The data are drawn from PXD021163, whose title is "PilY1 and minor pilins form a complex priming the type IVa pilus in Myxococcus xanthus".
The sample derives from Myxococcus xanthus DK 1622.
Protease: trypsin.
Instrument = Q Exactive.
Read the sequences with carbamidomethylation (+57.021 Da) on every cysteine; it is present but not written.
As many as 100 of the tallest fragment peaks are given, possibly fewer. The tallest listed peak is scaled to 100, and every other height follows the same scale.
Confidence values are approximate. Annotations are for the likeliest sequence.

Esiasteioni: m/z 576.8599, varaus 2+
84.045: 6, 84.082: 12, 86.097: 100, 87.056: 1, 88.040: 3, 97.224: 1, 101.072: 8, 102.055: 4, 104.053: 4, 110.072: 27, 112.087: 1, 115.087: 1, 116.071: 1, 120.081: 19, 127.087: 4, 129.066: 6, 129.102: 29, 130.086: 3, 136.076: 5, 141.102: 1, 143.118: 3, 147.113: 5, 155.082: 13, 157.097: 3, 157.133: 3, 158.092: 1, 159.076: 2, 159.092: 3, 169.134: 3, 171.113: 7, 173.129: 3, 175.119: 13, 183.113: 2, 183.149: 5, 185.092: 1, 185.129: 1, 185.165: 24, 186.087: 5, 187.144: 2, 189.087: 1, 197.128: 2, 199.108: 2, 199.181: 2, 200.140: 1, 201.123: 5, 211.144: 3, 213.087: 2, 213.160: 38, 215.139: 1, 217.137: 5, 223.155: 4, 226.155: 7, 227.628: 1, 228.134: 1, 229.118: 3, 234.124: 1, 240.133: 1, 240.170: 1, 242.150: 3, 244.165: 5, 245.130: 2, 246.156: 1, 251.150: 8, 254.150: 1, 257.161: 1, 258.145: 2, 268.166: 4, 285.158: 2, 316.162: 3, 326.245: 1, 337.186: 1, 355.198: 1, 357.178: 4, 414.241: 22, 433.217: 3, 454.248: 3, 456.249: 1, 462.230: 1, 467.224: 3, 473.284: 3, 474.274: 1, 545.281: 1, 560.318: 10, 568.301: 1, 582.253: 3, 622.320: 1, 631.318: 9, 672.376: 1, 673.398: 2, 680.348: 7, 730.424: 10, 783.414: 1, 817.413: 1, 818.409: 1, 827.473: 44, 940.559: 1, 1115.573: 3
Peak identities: 175.119 is y1 +R, 246.156 is y2 +A, 473.284 is y5 +GGI, 560.318 is y6 +S, 673.398 is y7 +I, 730.424 is y8 +G, 827.473 is y9 +P, 414.241 is y9++, 940.559 is y10 +I, 213.160 is b2 +VL, 326.245 is b3 +I, 158.092 is y1-NH3, 185.165 is a2, 127.087 is internal PG-CO, 143.118 is internal GI-CO, 155.082 is internal PG, 157.133 is internal IA-CO, 171.113 is internal GI, 173.129 is internal IS-CO, 183.113 is internal IS-H2O, 183.149 is internal IP-CO, 185.129 is internal IA, 201.123 is internal IS, 211.144 is internal IP, 228.134 is internal GGI, 240.133 is internal GIS-H2O, 242.150 is internal GIA, 258.145 is internal GIS, 268.166 is internal IPG, 355.198 is internal PGIS, 86.097 is immonium L/I, 112.087 is immonium R-NH3
Sequence: VLIPGISGGIAR (high, 99%)
PTMs: none; Calculated monoisotopic mass: 1151.7026 Da; Bonds covered: 8 of 11; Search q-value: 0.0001; Protein: NAD-dependent epimerase/dehydratase domain-containing protein (MXAN_1595, Q1DBX6); Position in protein: 3-14; Protein's organism: Myxococcus xanthus; Precursor neutral mass: 1151.705 Da